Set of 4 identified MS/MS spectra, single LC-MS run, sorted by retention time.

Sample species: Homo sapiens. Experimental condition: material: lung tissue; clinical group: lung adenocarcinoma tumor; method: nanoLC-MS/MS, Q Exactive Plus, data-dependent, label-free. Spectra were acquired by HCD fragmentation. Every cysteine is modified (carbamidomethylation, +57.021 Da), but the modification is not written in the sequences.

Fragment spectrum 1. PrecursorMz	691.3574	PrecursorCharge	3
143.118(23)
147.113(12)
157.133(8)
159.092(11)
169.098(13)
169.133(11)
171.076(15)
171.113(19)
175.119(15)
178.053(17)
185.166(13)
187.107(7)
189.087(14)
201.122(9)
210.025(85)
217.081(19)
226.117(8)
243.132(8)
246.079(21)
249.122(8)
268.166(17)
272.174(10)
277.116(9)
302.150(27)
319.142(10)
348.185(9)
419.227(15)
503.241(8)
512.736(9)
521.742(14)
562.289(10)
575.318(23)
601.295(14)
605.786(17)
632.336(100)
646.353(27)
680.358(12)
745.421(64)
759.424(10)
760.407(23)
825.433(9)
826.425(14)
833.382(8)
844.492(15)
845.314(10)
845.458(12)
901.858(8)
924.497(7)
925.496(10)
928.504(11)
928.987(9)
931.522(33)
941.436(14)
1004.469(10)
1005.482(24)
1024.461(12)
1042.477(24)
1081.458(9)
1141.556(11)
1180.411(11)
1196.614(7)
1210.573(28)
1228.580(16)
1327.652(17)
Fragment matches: 632.336 [y8+], 745.421 [y9+], 931.522 [y11+], 1210.573 [b11-H2O+], 1042.477 [b9+], 575.318 [y7+], 143.118 [int IG-CO], 171.113 [int IG], 217.081 [b2+], 605.786 [b11-H2O++], 1327.652 [b12+], 1228.580 [b11+], 419.227 [y5+], 844.492 [y10+], 941.436 [b8+], 601.295 [b5+], 189.087 [a2+], 521.742 [b9++], 169.098 [int VS-H2O], 1024.461 [b9-H2O+], 147.113 [y1+], 1141.556 [b10+], 928.504 [y19++], 201.122 [int TV], 348.185 [y4+], 512.736 [b9-H2O++], 226.117 [int PQ], 187.107 [int VS]
Suggested sequence: SEEVRPQDTVSVIGGVAGGSK (99%)
Precursor mass error: -2.0 ppm
Protein's organism: Homo sapiens
Neutral mass: 2071.050 Da

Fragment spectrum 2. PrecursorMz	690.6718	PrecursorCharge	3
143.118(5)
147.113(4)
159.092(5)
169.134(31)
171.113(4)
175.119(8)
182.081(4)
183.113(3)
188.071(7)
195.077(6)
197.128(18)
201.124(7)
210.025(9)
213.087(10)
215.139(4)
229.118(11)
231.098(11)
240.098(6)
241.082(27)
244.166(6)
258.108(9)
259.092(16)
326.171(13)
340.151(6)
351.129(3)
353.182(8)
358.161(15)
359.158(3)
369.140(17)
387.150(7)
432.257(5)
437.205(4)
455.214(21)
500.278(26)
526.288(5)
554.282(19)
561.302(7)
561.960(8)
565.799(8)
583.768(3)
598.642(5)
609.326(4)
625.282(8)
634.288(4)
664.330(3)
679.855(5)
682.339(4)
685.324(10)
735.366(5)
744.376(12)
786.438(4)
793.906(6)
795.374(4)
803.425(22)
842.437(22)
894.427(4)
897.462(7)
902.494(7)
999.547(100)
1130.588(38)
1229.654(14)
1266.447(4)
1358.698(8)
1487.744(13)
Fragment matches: 999.547 [y8+], 1130.588 [y9+], 169.134 [int PV-CO], 241.082 [b2-H2O+], 500.278 [y8++], 842.437 [y14++], 803.425 [y6+], 455.214 [int PVEE], 554.282 [int PVEEV], 197.128 [int PV], 369.140 [b3-H2O+], 259.092 [b2+], 358.161 [int VEE], 1229.654 [y10+], 326.171 [int PVE], 1487.744 [y12+], 744.376 [y12++], 231.098 [a2+], 229.118 [int VE], 685.324 [int PVEEVM], 258.108 [int EQ], 565.799 [y9++], 561.960 [y14+++], 1358.698 [y11+], 175.119 [y1+], 387.150 [b3+], 902.494 [y7+], 201.124 [int VE-CO], 561.302 [y4+], 897.462 [y15-H2O++], 340.151 [int VEE-H2O], 240.098 [int EQ-H2O], 793.906 [y13++], 735.366 [y12-H2O++], 679.855 [y11++], 432.257 [y3+], 359.158 [a3+]
Suggested sequence: EEQPVEEVMPVLEEKER (99%)
Precursor mass error: -2.5 ppm
Protein's organism: Homo sapiens
Neutral mass: 2068.994 Da

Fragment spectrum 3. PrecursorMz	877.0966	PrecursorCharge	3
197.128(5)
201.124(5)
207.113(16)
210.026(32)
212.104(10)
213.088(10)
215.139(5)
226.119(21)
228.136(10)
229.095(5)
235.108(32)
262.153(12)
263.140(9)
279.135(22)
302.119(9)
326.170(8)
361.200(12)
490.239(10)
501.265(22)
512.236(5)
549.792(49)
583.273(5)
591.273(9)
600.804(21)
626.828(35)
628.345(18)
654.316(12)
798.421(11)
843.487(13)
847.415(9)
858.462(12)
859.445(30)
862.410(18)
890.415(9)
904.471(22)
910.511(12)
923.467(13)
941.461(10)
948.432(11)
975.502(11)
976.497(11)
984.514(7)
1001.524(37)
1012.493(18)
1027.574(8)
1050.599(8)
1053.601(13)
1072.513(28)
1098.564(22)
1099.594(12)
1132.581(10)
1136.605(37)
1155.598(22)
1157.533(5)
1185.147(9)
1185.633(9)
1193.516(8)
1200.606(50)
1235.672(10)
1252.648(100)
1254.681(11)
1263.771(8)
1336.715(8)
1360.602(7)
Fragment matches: 1252.648 [y11+], 549.792 [y9++], 1001.524 [y8+], 626.828 [y11++], 235.108 [b2+], 501.265 [y8++], 1155.598 [y10+], 1098.564 [y9+], 904.471 [y7+], 226.119 [int APG], 207.113 [a2+], 361.200 [y2+], 1132.581 [y22++], 490.239 [y3+], 1193.516 [b12+], 512.236 [int PPTSE], 583.273 [int PPTSEA]
Suggested sequence: AYMPPTSEAASSLAPGPPPFGLEWR (90%)
Precursor mass error: -0.1 ppm
Protein's organism: Homo sapiens
Neutral mass: 2628.268 Da

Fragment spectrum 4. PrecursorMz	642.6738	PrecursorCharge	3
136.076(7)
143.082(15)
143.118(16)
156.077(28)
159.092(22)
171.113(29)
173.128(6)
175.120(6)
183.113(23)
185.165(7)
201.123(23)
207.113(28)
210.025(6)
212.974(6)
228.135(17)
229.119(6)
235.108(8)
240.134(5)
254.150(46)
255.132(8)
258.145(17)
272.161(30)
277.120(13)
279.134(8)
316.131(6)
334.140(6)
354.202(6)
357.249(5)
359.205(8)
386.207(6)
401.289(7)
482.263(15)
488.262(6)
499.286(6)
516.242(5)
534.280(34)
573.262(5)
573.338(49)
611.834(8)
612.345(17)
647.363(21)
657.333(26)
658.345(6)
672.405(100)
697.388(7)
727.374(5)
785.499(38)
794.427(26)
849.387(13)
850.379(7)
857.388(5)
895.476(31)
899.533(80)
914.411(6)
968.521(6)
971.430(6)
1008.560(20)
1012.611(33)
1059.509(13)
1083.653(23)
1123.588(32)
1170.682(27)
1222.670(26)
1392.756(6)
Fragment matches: 534.280 [y4+], 1123.588 [y9+], 895.476 [y7+], 171.113 [b2+], 156.077 [y1+], 794.427 [y6+], 1222.670 [y10+], 647.363 [y5+], 1008.560 [y8+], 258.145 [b3+], 143.118 [a2+], 611.834 [y10++], 334.140 [int FEG], 1392.756 [b13+], 316.131 [int FEG-H2O], 516.242 [b5-H2O+], 573.262 [b6-H2O+], 240.134 [b3-H2O+]
Suggested sequence: LGSFEGLVN(deam)LTFIHLQH (99%)
Precursor mass error: -2.7 ppm
Protein's organism: Homo sapiens
Neutral mass: 1925.000 Da